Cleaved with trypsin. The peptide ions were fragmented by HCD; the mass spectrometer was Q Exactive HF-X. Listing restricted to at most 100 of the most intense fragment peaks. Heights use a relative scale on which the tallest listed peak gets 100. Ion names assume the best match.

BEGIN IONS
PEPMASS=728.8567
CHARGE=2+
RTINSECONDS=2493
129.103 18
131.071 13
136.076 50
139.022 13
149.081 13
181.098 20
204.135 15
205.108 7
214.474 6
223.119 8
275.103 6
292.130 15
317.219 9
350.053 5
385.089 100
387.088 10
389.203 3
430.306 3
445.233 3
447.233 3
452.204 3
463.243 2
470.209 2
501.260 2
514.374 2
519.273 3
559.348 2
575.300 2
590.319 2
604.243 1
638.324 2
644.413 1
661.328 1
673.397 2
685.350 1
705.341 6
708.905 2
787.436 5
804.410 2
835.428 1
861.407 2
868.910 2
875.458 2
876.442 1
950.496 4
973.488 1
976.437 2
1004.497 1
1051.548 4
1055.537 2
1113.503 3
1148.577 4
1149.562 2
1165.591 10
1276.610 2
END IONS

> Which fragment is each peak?
129.103 (y1-H2O) | 136.076 (Y immonium) | 204.135 (y2) | 275.103 (b2-NH3) | 292.130 (b2) | 317.219 (y3) | 430.306 (y4) | 559.348 (y5) | 638.324 (y11-H2O²⁺) | 673.397 (y6) | 787.436 (y7) | 950.496 (y8) | 1051.548 (y9) | 1148.577 (y10-NH3) | 1165.591 (y10) | 1276.610 (y11-NH3)

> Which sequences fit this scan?
1. YQNTYNNEILGK, 0.99

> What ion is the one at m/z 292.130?
m/z 292.130 is due to b2, that is, the first 2 residues (YQ), charge 1+.

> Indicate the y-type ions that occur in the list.
y2, y3, y4, y5, y6, y7, y8, y9 and y10.

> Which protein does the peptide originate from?
Importin-7, putative (PF3D7_0706000, C0H4L1), residues 1198 to 1209.